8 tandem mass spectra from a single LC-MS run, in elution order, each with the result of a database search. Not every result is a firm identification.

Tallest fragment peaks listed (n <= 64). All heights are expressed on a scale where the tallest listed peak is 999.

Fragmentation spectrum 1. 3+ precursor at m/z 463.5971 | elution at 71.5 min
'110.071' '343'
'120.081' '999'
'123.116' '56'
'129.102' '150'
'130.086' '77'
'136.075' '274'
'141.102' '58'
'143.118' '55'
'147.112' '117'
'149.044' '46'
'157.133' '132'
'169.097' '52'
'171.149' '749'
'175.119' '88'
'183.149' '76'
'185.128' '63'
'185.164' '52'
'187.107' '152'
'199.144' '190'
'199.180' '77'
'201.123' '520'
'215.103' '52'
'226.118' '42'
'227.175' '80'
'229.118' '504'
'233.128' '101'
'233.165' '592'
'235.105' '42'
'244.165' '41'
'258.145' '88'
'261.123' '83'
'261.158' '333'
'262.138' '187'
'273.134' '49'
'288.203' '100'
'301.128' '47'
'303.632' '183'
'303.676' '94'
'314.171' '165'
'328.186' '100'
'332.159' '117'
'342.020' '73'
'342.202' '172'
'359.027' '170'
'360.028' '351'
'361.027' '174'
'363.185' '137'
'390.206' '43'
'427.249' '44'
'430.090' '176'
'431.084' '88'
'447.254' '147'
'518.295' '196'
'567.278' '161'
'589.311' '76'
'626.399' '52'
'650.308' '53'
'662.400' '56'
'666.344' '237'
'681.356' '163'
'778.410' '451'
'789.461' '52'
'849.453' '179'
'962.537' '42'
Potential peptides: {"VVDLLAPYAK(cm)GGK": 0.75}
Matched peaks:
'110.071' '343' <?>
'120.081' '999' <?>
'123.116' '56' <?>
'129.102' '150' <y1-H2O>
'130.086' '77' <y1-NH3>
'136.075' '274' <Y immonium>
'141.102' '58' <?>
'143.118' '55' <?>
'147.112' '117' <y1>
'149.044' '46' <?>
'157.133' '132' <?>
'169.097' '52' <?>
'171.149' '749' <a2>
'175.119' '88' <?>
'183.149' '76' <?>
'185.128' '63' <?>
'185.164' '52' <?>
'187.107' '152' <y2-NH3>
'199.144' '190' <b2>
'199.180' '77' <?>
'201.123' '520' <?>
'215.103' '52' <?>
'226.118' '42' <?>
'227.175' '80' <?>
'229.118' '504' <?>
'233.128' '101' <?>
'233.165' '592' <?>
'235.105' '42' <?>
'244.165' '41' <?>
'258.145' '88' <?>
'261.123' '83' <?>
'261.158' '333' <y3>
'262.138' '187' <?>
'273.134' '49' <?>
'288.203' '100' <?>
'301.128' '47' <?>
'303.632' '183' <?>
'303.676' '94' <?>
'314.171' '165' <b3>
'328.186' '100' <int. VDL>
'332.159' '117' <int. APY>
'342.020' '73' <?>
'342.202' '172' <int. DLL>
'359.027' '170' <?>
'360.028' '351' <?>
'361.027' '174' <?>
'363.185' '137' <?>
'390.206' '43' <?>
'427.249' '44' <b4>
'430.090' '176' <?>
'431.084' '88' <?>
'447.254' '147' <y4>
'518.295' '196' <y5>
'567.278' '161' <?>
'589.311' '76' <?>
'626.399' '52' <?>
'650.308' '53' <?>
'662.400' '56' <?>
'666.344' '237' <?>
'681.356' '163' <y6>
'778.410' '451' <y7>
'789.461' '52' <?>
'849.453' '179' <y8>
'962.537' '42' <y9>

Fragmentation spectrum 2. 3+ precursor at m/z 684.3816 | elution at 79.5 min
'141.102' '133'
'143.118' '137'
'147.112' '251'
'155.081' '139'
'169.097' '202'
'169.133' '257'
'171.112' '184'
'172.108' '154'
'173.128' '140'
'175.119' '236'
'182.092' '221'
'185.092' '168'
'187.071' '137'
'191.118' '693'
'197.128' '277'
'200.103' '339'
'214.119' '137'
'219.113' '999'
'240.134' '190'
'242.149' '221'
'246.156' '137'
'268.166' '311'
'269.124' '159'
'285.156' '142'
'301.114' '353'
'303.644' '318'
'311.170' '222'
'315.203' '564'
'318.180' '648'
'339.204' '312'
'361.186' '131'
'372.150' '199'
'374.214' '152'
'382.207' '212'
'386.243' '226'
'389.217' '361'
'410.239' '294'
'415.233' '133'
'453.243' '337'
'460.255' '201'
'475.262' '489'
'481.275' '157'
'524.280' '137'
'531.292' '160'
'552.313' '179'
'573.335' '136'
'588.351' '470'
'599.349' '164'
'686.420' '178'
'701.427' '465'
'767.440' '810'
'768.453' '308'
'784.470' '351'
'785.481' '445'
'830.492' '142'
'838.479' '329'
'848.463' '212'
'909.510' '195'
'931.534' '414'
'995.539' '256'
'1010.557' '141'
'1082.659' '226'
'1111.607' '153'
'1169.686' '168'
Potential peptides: {"AFVAAAPVAAATTAAPAAAAAPAK": 0.99}
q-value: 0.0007
Order not shown by the fragments: A1-F2, P7-A11, P16-A17, P22-A23
Matched peaks:
'141.102' '133' <?>
'143.118' '137' <?>
'147.112' '251' <y1>
'155.081' '139' <?>
'169.097' '202' <?>
'169.133' '257' <?>
'171.112' '184' <?>
'172.108' '154' <?>
'173.128' '140' <?>
'175.119' '236' <?>
'182.092' '221' <?>
'185.092' '168' <?>
'187.071' '137' <?>
'191.118' '693' <a2>
'197.128' '277' <?>
'200.103' '339' <?>
'214.119' '137' <int. AAA>
'219.113' '999' <b2>
'240.134' '190' <int. AAP>
'242.149' '221' <int. VAA>
'246.156' '137' <?>
'268.166' '311' <int. APV>
'269.124' '159' <?>
'285.156' '142' <int. AAAA>
'301.114' '353' <?>
'303.644' '318' <?>
'311.170' '222' <int. AAAP>
'315.203' '564' <y3>
'318.180' '648' <b3>
'339.204' '312' <int. AAPV>
'361.186' '131' <?>
'372.150' '199' <?>
'374.214' '152' <?>
'382.207' '212' <int. PAAAA>
'386.243' '226' <y4>
'389.217' '361' <b4>
'410.239' '294' <int. PVAAA>
'415.233' '133' <?>
'453.243' '337' <int. PAAAAA>
'460.255' '201' <b5>
'475.262' '489' <?>
'481.275' '157' <?>
'524.280' '137' <?>
'531.292' '160' <b6>
'552.313' '179' <?>
'573.335' '136' <?>
'588.351' '470' <?>
'599.349' '164' <y7>
'686.420' '178' <?>
'701.427' '465' <?>
'767.440' '810' <y9>
'768.453' '308' <?>
'784.470' '351' <?>
'785.481' '445' <?>
'830.492' '142' <?>
'838.479' '329' <y10>
'848.463' '212' <?>
'909.510' '195' <y11>
'931.534' '414' <?>
'995.539' '256' <?>
'1010.557' '141' <y12>
'1082.659' '226' <?>
'1111.607' '153' <y13>
'1169.686' '168' <?>

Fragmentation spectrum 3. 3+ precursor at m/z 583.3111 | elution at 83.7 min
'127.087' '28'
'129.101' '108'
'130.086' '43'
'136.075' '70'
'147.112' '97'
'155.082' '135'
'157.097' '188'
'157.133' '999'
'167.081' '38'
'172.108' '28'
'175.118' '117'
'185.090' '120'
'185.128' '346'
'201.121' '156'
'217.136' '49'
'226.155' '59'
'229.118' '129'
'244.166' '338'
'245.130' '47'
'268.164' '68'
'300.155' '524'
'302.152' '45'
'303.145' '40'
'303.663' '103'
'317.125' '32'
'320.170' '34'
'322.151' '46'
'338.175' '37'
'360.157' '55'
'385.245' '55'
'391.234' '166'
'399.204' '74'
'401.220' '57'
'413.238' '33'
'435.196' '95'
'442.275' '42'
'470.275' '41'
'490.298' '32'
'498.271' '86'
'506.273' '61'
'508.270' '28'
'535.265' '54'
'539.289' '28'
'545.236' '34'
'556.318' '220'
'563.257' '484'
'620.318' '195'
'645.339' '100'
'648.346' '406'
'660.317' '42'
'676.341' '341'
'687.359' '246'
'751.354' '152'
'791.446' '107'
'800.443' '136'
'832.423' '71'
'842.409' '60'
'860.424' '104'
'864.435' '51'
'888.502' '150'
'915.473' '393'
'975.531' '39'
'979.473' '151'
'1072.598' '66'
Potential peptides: {"YRDQIPSPGLMVFPK": 0.99}
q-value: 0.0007
Order not shown by the fragments: Y1-R2, G9-M11
Matched peaks:
'127.087' '28' <?>
'129.101' '108' <y1-H2O>
'130.086' '43' <y1-NH3>
'136.075' '70' <Y immonium>
'147.112' '97' <y1>
'155.082' '135' <?>
'157.097' '188' <?>
'157.133' '999' <?>
'167.081' '38' <?>
'172.108' '28' <?>
'175.118' '117' <?>
'185.090' '120' <?>
'185.128' '346' <?>
'201.121' '156' <?>
'217.136' '49' <?>
'226.155' '59' <y2-H2O>
'229.118' '129' <?>
'244.166' '338' <y2>
'245.130' '47' <?>
'268.164' '68' <int. PGL>
'300.155' '524' <?>
'302.152' '45' <int. GLM>
'303.145' '40' <b2-NH3>
'303.663' '103' <?>
'317.125' '32' <?>
'320.170' '34' <b2>
'322.151' '46' <?>
'338.175' '37' <?>
'360.157' '55' <?>
'385.245' '55' <?>
'391.234' '166' <y3>
'399.204' '74' <int. PGLM>
'401.220' '57' <int. GLMV>
'413.238' '33' <?>
'435.196' '95' <b3>
'442.275' '42' <?>
'470.275' '41' <?>
'490.298' '32' <y4>
'498.271' '86' <int. PGLMV>
'506.273' '61' <?>
'508.270' '28' <?>
'535.265' '54' <a4>
'539.289' '28' <?>
'545.236' '34' <?>
'556.318' '220' <?>
'563.257' '484' <b4>
'620.318' '195' <?>
'645.339' '100' <int. PGLMVF>
'648.346' '406' <a5>
'660.317' '42' <?>
'676.341' '341' <b5>
'687.359' '246' <?>
'751.354' '152' <?>
'791.446' '107' <y7>
'800.443' '136' <?>
'832.423' '71' <?>
'842.409' '60' <b7-H2O>
'860.424' '104' <b7>
'864.435' '51' <?>
'888.502' '150' <y8>
'915.473' '393' <?>
'975.531' '39' <y9>
'979.473' '151' <?>
'1072.598' '66' <y10>

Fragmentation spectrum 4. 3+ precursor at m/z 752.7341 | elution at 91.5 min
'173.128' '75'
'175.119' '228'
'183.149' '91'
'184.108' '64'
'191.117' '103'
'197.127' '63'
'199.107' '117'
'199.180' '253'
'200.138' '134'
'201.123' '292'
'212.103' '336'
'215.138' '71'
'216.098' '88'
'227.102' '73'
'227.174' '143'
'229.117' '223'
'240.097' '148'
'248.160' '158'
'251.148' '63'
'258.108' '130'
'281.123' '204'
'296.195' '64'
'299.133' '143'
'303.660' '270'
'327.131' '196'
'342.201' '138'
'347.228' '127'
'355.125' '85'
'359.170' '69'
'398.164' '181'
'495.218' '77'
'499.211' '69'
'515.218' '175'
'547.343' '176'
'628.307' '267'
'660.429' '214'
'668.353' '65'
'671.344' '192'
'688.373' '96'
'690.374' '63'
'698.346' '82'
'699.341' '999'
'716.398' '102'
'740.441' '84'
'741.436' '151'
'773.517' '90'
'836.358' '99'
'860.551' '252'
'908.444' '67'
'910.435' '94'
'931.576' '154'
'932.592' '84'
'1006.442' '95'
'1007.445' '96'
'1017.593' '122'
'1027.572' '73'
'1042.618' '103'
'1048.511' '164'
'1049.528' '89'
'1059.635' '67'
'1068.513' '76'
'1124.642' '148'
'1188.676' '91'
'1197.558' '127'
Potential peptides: {"RN(deam)QDLAPNSAEQASILSLVTK": 0.70, "RNQ(deam)DLAPNSAEQASILSLVTK": 0.30}
The doubt is over which residue is modified.
Matched peaks for the first candidate:
'173.128' '75' <?>
'175.119' '228' <?>
'183.149' '91' <?>
'184.108' '64' <?>
'191.117' '103' <?>
'197.127' '63' <?>
'199.107' '117' <?>
'199.180' '253' <?>
'200.138' '134' <?>
'201.123' '292' <?>
'212.103' '336' <?>
'215.138' '71' <?>
'216.098' '88' <?>
'227.102' '73' <?>
'227.174' '143' <?>
'229.117' '223' <?>
'240.097' '148' <?>
'248.160' '158' <y2>
'251.148' '63' <?>
'258.108' '130' <?>
'281.123' '204' <int. PNS-H2O>
'296.195' '64' <?>
'299.133' '143' <int. PNS>
'303.660' '270' <?>
'327.131' '196' <?>
'342.201' '138' <?>
'347.228' '127' <y3>
'355.125' '85' <?>
'359.170' '69' <?>
'398.164' '181' <?>
'495.218' '77' <?>
'499.211' '69' <int. PNSAE>
'515.218' '175' <b4>
'547.343' '176' <y5>
'628.307' '267' <b5>
'660.429' '214' <y6>
'668.353' '65' <?>
'671.344' '192' <a6>
'688.373' '96' <?>
'690.374' '63' <?>
'698.346' '82' <?>
'699.341' '999' <b6>
'716.398' '102' <?>
'740.441' '84' <?>
'741.436' '151' <?>
'773.517' '90' <y7>
'836.358' '99' <?>
'860.551' '252' <y8>
'908.444' '67' <?>
'910.435' '94' <b8>
'931.576' '154' <y9>
'932.592' '84' <?>
'1006.442' '95' <?>
'1007.445' '96' <?>
'1017.593' '122' <?>
'1027.572' '73' <?>
'1042.618' '103' <y10-NH3>
'1048.511' '164' <?>
'1049.528' '89' <?>
'1059.635' '67' <y10>
'1068.513' '76' <b10>
'1124.642' '148' <?>
'1188.676' '91' <y11>
'1197.558' '127' <b11>

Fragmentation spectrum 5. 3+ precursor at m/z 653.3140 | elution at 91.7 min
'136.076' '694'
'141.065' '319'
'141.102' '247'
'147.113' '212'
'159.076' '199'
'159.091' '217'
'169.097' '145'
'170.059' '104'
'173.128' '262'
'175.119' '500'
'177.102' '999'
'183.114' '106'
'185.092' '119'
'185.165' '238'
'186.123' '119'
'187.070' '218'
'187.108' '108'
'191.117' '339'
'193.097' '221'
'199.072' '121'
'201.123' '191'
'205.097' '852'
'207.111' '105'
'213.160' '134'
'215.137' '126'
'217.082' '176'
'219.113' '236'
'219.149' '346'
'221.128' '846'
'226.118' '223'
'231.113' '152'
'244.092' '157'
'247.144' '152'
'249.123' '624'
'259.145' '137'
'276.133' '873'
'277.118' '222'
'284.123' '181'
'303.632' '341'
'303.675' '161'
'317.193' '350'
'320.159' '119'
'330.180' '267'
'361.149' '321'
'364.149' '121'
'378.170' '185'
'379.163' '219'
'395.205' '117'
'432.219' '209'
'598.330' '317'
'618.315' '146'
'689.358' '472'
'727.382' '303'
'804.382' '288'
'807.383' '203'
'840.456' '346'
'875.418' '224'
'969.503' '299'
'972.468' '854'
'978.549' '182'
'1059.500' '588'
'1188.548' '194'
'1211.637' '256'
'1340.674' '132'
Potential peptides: {"GFAFVTFESPADAK(cm)DAAR": 0.75}
Matched peaks:
'136.076' '694' <?>
'141.065' '319' <?>
'141.102' '247' <?>
'147.113' '212' <?>
'159.076' '199' <?>
'159.091' '217' <?>
'169.097' '145' <?>
'170.059' '104' <?>
'173.128' '262' <?>
'175.119' '500' <y1>
'177.102' '999' <a2>
'183.114' '106' <?>
'185.092' '119' <?>
'185.165' '238' <?>
'186.123' '119' <?>
'187.070' '218' <?>
'187.108' '108' <?>
'191.117' '339' <?>
'193.097' '221' <?>
'199.072' '121' <?>
'201.123' '191' <?>
'205.097' '852' <b2>
'207.111' '105' <?>
'213.160' '134' <?>
'215.137' '126' <?>
'217.082' '176' <?>
'219.113' '236' <?>
'219.149' '346' <?>
'221.128' '846' <?>
'226.118' '223' <?>
'231.113' '152' <?>
'244.092' '157' <?>
'247.144' '152' <?>
'249.123' '624' <?>
'259.145' '137' <?>
'276.133' '873' <b3>
'277.118' '222' <?>
'284.123' '181' <int. PAD>
'303.632' '341' <?>
'303.675' '161' <?>
'317.193' '350' <y3>
'320.159' '119' <?>
'330.180' '267' <?>
'361.149' '321' <?>
'364.149' '121' <int. FES>
'378.170' '185' <?>
'379.163' '219' <?>
'395.205' '117' <?>
'432.219' '209' <y4>
'598.330' '317' <?>
'618.315' '146' <y5>
'689.358' '472' <y6>
'727.382' '303' <?>
'804.382' '288' <y7>
'807.383' '203' <?>
'840.456' '346' <?>
'875.418' '224' <y8>
'969.503' '299' <?>
'972.468' '854' <y9>
'978.549' '182' <?>
'1059.500' '588' <y10>
'1188.548' '194' <y11>
'1211.637' '256' <?>
'1340.674' '132' <?>

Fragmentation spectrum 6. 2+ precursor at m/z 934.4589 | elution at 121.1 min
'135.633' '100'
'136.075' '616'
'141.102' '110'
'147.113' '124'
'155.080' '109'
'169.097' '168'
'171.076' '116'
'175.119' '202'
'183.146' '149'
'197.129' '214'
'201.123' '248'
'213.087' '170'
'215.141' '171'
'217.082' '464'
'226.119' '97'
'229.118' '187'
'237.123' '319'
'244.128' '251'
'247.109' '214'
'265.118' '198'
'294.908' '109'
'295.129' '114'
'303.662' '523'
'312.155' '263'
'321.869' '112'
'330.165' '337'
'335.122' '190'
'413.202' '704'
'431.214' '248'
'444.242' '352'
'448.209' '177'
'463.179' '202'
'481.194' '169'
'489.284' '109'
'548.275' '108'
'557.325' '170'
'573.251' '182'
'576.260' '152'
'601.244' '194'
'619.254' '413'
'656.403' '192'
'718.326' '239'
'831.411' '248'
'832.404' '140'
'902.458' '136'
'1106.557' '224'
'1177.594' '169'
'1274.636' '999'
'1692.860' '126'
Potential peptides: {"TDITYPAGFMDVISID(-h2o)K": 0.90}
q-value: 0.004
Order not shown by the fragments: T1-D2, G8-F9, M10-D11, S14-I15
Matched peaks:
'135.633' '100' <?>
'136.075' '616' <Y immonium>
'141.102' '110' <int. PA-CO>
'147.113' '124' <y1>
'155.080' '109' <?>
'169.097' '168' <int. PA>
'171.076' '116' <?>
'175.119' '202' <?>
'183.146' '149' <?>
'197.129' '214' <int. IT-H2O>
'201.123' '248' <int. IS>
'213.087' '170' <?>
'215.141' '171' <int. IT>
'217.082' '464' <b2>
'226.119' '97' <y2-H2O>
'229.118' '187' <int. DI>
'237.123' '319' <int. TY-CO>
'244.128' '251' <y2>
'247.109' '214' <int. TY-H2O>
'265.118' '198' <int. TY>
'294.908' '109' <?>
'295.129' '114' <?>
'303.662' '523' <?>
'312.155' '263' <b3-H2O>
'321.869' '112' <?>
'330.165' '337' <b3>
'335.122' '190' <?>
'413.202' '704' <b4-H2O>
'431.214' '248' <b4>
'444.242' '352' <y4>
'448.209' '177' <?>
'463.179' '202' <?>
'481.194' '169' <?>
'489.284' '109' <?>
'548.275' '108' <?>
'557.325' '170' <y5>
'573.251' '182' <?>
'576.260' '152' <b5-H2O>
'601.244' '194' <?>
'619.254' '413' <int. PAGFMD>
'656.403' '192' <y6>
'718.326' '239' <?>
'831.411' '248' <?>
'832.404' '140' <?>
'902.458' '136' <y8>
'1106.557' '224' <y10>
'1177.594' '169' <y11>
'1274.636' '999' <y12>
'1692.860' '126' <?>

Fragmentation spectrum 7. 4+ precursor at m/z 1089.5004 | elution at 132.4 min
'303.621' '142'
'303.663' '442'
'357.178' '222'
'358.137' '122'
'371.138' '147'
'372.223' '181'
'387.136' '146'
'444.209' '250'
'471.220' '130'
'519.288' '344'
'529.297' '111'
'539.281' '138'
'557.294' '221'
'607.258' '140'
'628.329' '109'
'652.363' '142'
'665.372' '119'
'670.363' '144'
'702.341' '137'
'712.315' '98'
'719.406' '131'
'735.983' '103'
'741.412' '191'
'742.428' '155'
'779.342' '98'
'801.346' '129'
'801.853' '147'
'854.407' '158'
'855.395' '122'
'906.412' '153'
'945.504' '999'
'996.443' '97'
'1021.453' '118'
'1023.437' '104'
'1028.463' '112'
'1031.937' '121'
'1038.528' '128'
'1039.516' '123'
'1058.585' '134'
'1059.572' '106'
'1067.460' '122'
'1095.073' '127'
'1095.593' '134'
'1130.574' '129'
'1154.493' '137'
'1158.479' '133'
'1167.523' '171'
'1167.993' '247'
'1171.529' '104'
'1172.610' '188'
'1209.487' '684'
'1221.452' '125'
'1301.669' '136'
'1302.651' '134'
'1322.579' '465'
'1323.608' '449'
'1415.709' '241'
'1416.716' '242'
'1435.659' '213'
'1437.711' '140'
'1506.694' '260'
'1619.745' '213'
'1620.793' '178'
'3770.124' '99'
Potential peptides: {"QQMAEEM(ox)VEAAGEDERELAAEMAAAFLNENLPESIFGAPK with an M+2 precursor": 0.55, "QQM(ox)AEEMVEAAGEDERELAAEMAAAFLNENLPESIFGAPK with an M+2 precursor": 0.20, "QQM(ox)AEEMVEAAGEDERELAAEMAAAFLN(deam)ENLPESIFGAPK with an M+1 precursor": 0.05, "Q(deam)QM(ox)AEEMVEAAGEDERELAAEMAAAFLNENLPESIFGAPK with an M+1 precursor": 0.05}
Matched peaks for the first candidate:
'303.621' '142' <?>
'303.663' '442' <?>
'357.178' '222' <int. LNE>
'358.137' '122' <int. NEN>
'371.138' '147' <b3-NH3>
'372.223' '181' <y4>
'387.136' '146' <?>
'444.209' '250' <?>
'471.220' '130' <int. LNEN>
'519.288' '344' <y5>
'529.297' '111' <?>
'539.281' '138' <?>
'557.294' '221' <?>
'607.258' '140' <?>
'628.329' '109' <?>
'652.363' '142' <?>
'665.372' '119' <?>
'670.363' '144' <?>
'702.341' '137' <?>
'712.315' '98' <?>
'719.406' '131' <y7>
'735.983' '103' <?>
'741.412' '191' <?>
'742.428' '155' <?>
'779.342' '98' <?>
'801.346' '129' <?>
'801.853' '147' <?>
'854.407' '158' <?>
'855.395' '122' <?>
'906.412' '153' <?>
'945.504' '999' <y9>
'996.443' '97' <?>
'1021.453' '118' <?>
'1023.437' '104' <?>
'1028.463' '112' <?>
'1031.937' '121' <b18^2>
'1038.528' '128' <?>
'1039.516' '123' <?>
'1058.585' '134' <y10>
'1059.572' '106' <?>
'1067.460' '122' <b19^2>
'1095.073' '127' <?>
'1095.593' '134' <?>
'1130.574' '129' <?>
'1154.493' '137' <?>
'1158.479' '133' <b21-H2O^2>
'1167.523' '171' <?>
'1167.993' '247' <?>
'1171.529' '104' <?>
'1172.610' '188' <?>
'1209.487' '684' <?>
'1221.452' '125' <?>
'1301.669' '136' <y12>
'1302.651' '134' <?>
'1322.579' '465' <?>
'1323.608' '449' <?>
'1415.709' '241' <y13>
'1416.716' '242' <y13+i>
'1435.659' '213' <?>
'1437.711' '140' <?>
'1506.694' '260' <?>
'1619.745' '213' <?>
'1620.793' '178' <?>
'3770.124' '99' <?>

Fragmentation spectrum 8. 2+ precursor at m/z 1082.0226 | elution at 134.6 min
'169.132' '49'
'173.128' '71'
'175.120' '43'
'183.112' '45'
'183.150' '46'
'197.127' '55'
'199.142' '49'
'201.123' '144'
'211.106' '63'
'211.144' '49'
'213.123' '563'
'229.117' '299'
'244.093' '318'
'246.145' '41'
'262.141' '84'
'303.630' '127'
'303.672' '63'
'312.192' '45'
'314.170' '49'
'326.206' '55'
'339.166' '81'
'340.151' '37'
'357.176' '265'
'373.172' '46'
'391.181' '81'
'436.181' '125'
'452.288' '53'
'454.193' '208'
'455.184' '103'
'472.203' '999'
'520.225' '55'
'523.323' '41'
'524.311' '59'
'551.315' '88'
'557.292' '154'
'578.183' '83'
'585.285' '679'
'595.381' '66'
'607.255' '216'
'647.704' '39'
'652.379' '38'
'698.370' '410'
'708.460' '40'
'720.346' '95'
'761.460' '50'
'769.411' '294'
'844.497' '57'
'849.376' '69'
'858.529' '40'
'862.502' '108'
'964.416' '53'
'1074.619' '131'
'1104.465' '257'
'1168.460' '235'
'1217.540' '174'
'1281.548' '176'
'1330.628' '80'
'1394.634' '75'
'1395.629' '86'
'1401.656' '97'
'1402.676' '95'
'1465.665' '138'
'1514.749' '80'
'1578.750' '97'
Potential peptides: {"(fo)-SLQDIIAILGM(ox)DELSEEDK": 0.90}
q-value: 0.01
Order not shown by the fragments: S1-L2, G10-M11, D18-K19
Matched peaks:
'169.132' '49' <?>
'173.128' '71' <?>
'175.120' '43' <?>
'183.112' '45' <?>
'183.150' '46' <?>
'197.127' '55' <?>
'199.142' '49' <?>
'201.123' '144' <a2>
'211.106' '63' <b2-H2O>
'211.144' '49' <?>
'213.123' '563' <?>
'229.117' '299' <b2>
'244.093' '318' <int. QD>
'246.145' '41' <?>
'262.141' '84' <y2>
'303.630' '127' <?>
'303.672' '63' <?>
'312.192' '45' <?>
'314.170' '49' <?>
'326.206' '55' <?>
'339.166' '81' <b3-H2O>
'340.151' '37' <b3-NH3>
'357.176' '265' <b3>
'373.172' '46' <y3-H2O>
'391.181' '81' <y3>
'436.181' '125' <?>
'452.288' '53' <?>
'454.193' '208' <b4-H2O>
'455.184' '103' <b4-NH3>
'472.203' '999' <b4>
'520.225' '55' <y4>
'523.323' '41' <?>
'524.311' '59' <?>
'551.315' '88' <?>
'557.292' '154' <a5>
'578.183' '83' <?>
'585.285' '679' <b5>
'595.381' '66' <?>
'607.255' '216' <y5>
'647.704' '39' <?>
'652.379' '38' <?>
'698.370' '410' <b6>
'708.460' '40' <?>
'720.346' '95' <y6>
'761.460' '50' <?>
'769.411' '294' <b7>
'844.497' '57' <?>
'849.376' '69' <y7>
'858.529' '40' <?>
'862.502' '108' <?>
'964.416' '53' <y8>
'1074.619' '131' <?>
'1104.465' '257' <y10-CH4SO>
'1168.460' '235' <y10>
'1217.540' '174' <?>
'1281.548' '176' <y11>
'1330.628' '80' <y12-CH4SO>
'1394.634' '75' <y12>
'1395.629' '86' <y12+i>
'1401.656' '97' <?>
'1402.676' '95' <?>
'1465.665' '138' <y13>
'1514.749' '80' <y14-CH4SO>
'1578.750' '97' <y14>

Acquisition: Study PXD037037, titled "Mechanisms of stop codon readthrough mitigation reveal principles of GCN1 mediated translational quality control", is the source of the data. The study's record names Caenorhabditis elegans and Homo sapiens. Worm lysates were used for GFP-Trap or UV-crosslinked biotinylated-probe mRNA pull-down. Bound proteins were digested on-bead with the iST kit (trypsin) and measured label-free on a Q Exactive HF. Proteolytic enzyme: trypsin. Spectra were recorded on Q Exactive HF using HCD fragmentation.